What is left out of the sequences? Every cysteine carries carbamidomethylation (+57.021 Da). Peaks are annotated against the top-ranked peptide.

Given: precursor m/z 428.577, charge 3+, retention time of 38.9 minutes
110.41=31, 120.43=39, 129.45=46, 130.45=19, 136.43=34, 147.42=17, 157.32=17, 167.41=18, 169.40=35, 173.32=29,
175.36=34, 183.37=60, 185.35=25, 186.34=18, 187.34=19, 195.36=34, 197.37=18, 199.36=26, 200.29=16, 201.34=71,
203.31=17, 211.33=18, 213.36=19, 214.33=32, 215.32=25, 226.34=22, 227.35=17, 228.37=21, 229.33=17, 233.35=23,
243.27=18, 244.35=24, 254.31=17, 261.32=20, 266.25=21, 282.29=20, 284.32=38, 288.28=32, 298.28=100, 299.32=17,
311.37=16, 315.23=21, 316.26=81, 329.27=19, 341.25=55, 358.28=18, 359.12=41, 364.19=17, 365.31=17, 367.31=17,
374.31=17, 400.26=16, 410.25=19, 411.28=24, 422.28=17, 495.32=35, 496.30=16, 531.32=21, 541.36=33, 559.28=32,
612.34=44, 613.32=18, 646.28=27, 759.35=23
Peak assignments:
mz,ion
266.25,y2-H2O or y8^3
284.32,y2
341.25,y3
374.31,b3
531.32,a5
541.36,y5
559.28,b5
612.34,y6
613.32,y6+i
Candidates, best first:
  M[Oxidation]LLNALASLGHK - 99%
Calculated mass: 1282.7067 Da
Bonds covered: 6 of 11
Source protein: Intermembrane phospholipid transport system permease protein MlaE (mlaE, P64608)
Taxon: Escherichia coli
Measured neutral mass: 1282.709 Da
Stretches of unproven order: M1-L3, N4-A5, S8-L9, H11-K12

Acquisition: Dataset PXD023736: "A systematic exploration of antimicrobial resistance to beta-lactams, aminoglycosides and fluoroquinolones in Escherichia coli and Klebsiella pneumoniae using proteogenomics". Organism of origin: Escherichia coli. Recorded for this sample: material: cell pellet; medium: Mueller-Hinton II broth; time: overnight culture. Proteins were cut into peptides with trypsin. Instrument: Orbitrap Fusion Lumos; fragmentation: HCD. Fragment masses are of low resolution, good to about 0.5 m/z.